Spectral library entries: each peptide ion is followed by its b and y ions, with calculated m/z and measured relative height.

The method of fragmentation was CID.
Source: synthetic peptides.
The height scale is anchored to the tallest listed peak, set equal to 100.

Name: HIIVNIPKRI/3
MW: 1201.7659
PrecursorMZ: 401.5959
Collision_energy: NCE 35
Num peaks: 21
132.102 2 y1+
232.155 1 b4++
251.150 15 b2+
257.179 24 y4++
288.203 7 y2+
289.176 2 b5++
313.721 2 y5++
345.719 2 b6++
364.234 100 b3+
370.742 3 y6++
416.298 6 y3+
420.277 12 y7++
463.303 7 b4+
476.819 78 y8++
513.351 62 y4+
533.361 37 y9++
536.343 5 b9++
577.346 33 b5+
626.435 1 y5+
690.430 6 b6+
740.478 3 y6+

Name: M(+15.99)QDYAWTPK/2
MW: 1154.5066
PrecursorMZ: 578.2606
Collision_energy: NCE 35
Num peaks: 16
244.166 38 y2+
276.101 25 b2+
301.668 8 y5++
345.213 85 y3+
391.128 21 b3+
504.743 4 y8++
531.293 25 y4+
554.192 19 b4+
602.330 37 y5+
625.229 14 b5+
765.393 47 y6+
811.308 32 b6+
880.420 100 y7+
912.356 31 b7+
1008.479 10 y8+
1009.408 7 b8+

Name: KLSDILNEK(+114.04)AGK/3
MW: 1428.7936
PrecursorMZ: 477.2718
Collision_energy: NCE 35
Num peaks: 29
147.113 3 y1+
204.134 17 y2+
242.186 4 b2+
259.158 4 y4++
275.171 37 y3+
279.168 1 b5++
323.680 6 y5++
329.218 3 b3+
335.710 6 b6++
380.701 41 y6++
392.732 5 b7++
437.243 22 y7++
444.245 20 b4+
457.253 30 b8++
493.785 17 y8++
517.309 38 y4+
551.299 2 y9++
557.329 100 b5+
578.322 18 b9++
594.815 14 y10++
613.841 10 b10++
642.351 19 b11++
646.352 28 y5+
651.357 38 y11++
670.413 48 b6+
760.395 53 y6+
784.456 11 b7+
873.479 2 y7+
913.499 5 b8+

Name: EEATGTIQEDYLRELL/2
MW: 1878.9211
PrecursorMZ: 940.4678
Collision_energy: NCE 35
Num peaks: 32
330.130 1 b3+
374.229 4 y3+
431.177 1 b4+
530.330 23 y4+
589.246 4 b6+
589.806 2 y9++
643.414 16 y5+
696.872 5 y11++
702.330 6 b7+
725.383 2 y12++
753.857 8 b13++
775.907 6 y13++
806.477 17 y6+
811.425 13 y14++
818.378 71 b14++
830.389 7 b8+
874.921 100 b15++
875.947 28 y15++
921.504 14 y7+
959.432 1 b9+
1050.547 13 y8+
1074.459 7 b10+
1178.605 32 y9+
1237.522 4 b11+
1291.689 9 y10+
1350.606 7 b12+
1392.737 4 y11+
1449.758 7 y12+
1506.707 7 b13+
1550.806 4 y13+
1621.843 2 y14+
1635.750 3 b14+

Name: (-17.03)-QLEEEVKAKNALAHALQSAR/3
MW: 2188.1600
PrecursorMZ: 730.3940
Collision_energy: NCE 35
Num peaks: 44
225.123 3 b2+
246.156 1 y2+
323.188 1 y6++
333.188 7 y3+
354.166 14 b3+
391.717 42 y7++
420.211 2 b7++
427.236 14 y8++
455.729 3 b8++
461.247 17 y4+
483.209 18 b4+
519.777 7 b9++
574.331 70 y5+
576.798 25 b10++
612.251 43 b5+
640.365 24 y12++
645.368 100 y6+
668.859 6 b12++
675.884 56 y13++
704.378 4 b13++
711.320 17 b6+
739.931 23 y14++
772.907 56 b14++
782.427 83 y7+
789.465 42 y15++
808.426 49 b15++
839.415 3 b7+
853.464 73 y8+
864.968 23 b16++
910.452 14 b8+
918.508 10 y17++
928.997 7 b17++
966.548 15 y9+
972.513 6 b18++
983.029 2 y18++
1008.031 11 b19++
1037.585 8 y10+
1038.547 11 b9+
1039.571 8 y19++
1151.628 7 y11+
1152.589 6 b10+
1223.627 3 b11+
1336.711 5 b12+
1407.748 13 b13+

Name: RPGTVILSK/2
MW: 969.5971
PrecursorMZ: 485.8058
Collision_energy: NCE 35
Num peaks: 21
147.113 7 y1+
234.145 35 y2+
254.161 5 b2+
311.183 3 b3+
312.695 4 b6++
330.718 2 y6++
347.229 20 y3+
359.229 1 y7++
369.237 10 b7++
407.755 2 y8++
412.230 2 b4+
412.753 9 b8++
460.313 9 y4+
511.299 17 b5+
559.381 2 y5+
624.383 61 b6+
660.429 1 y6+
717.451 6 y7+
737.467 100 b7+
814.503 17 y8+
824.499 55 b8+

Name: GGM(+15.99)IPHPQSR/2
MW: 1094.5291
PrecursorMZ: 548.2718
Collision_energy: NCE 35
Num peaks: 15
262.086 31 b3+
312.664 2 y5++
361.191 10 y6++
375.170 7 b4+
390.210 1 y3+
417.700 3 b8++
472.222 2 b5+
487.262 40 y4+
491.250 4 y8++
519.761 1 y9++
609.281 21 b6+
624.321 6 y5+
721.374 100 y6+
834.458 7 y7+
921.425 1 b9+

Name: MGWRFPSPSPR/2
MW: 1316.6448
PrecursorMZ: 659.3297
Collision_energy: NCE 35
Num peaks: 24
272.172 8 y2+
339.663 2 b5++
359.204 2 y3+
375.149 8 b3+
394.208 1 y7++
431.705 2 b7++
456.257 15 y4+
472.259 6 y8++
480.231 2 b8++
523.747 2 b9++
531.250 40 b4+
543.289 10 y5+
565.299 8 y9++
572.274 6 b10++
593.809 5 y10++
640.341 100 y6+
678.318 12 b5+
775.371 3 b6+
787.410 79 y7+
862.403 20 b7+
943.511 3 y8+
959.456 2 b8+
1046.488 40 b9+
1143.540 8 b10+

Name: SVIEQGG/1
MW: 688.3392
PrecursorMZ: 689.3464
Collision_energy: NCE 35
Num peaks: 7
261.119 22 y3+
300.192 11 b3+
390.162 23 y4+
429.234 32 b4+
503.246 45 y5+
557.293 100 b5+
614.314 68 b6+

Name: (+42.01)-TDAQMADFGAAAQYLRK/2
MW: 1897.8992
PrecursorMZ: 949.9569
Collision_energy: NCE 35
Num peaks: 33
303.214 2 y2+
330.130 29 b3+
416.298 2 y3+
458.188 21 b4+
489.280 3 y9++
562.814 15 y10++
579.361 24 y4+
589.229 51 b5+
620.328 4 y11++
655.846 6 y12++
660.266 25 b6+
707.420 27 y5+
721.366 24 y13++
775.293 20 b7+
778.457 38 y6+
785.396 10 y14++
820.914 65 y15++
849.494 37 y7+
876.904 5 b16++
878.428 14 y16++
920.531 25 y8+
922.361 13 b8+
977.553 52 y9+
979.383 17 b9+
1050.420 6 b10+
1121.457 3 b11+
1124.621 100 y10+
1192.494 1 b12+
1239.648 47 y11+
1310.685 46 y12+
1441.726 20 y13+
1483.616 4 b14+
1752.801 7 b16+

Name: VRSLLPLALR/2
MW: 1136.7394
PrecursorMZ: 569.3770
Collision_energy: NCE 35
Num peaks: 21
175.119 27 y1+
256.177 15 b2+
285.192 2 y5++
288.203 4 y2+
333.719 6 b6++
343.209 11 b3+
359.240 7 y3+
390.261 2 b7++
398.276 1 y7++
425.779 14 b8++
456.293 23 b4+
472.324 6 y4+
482.321 3 b9++
519.843 10 y9++
666.430 2 b6+
682.461 28 y6+
779.514 27 b7+
795.545 26 y7+
850.551 49 b8+
882.577 100 y8+
963.635 53 b9+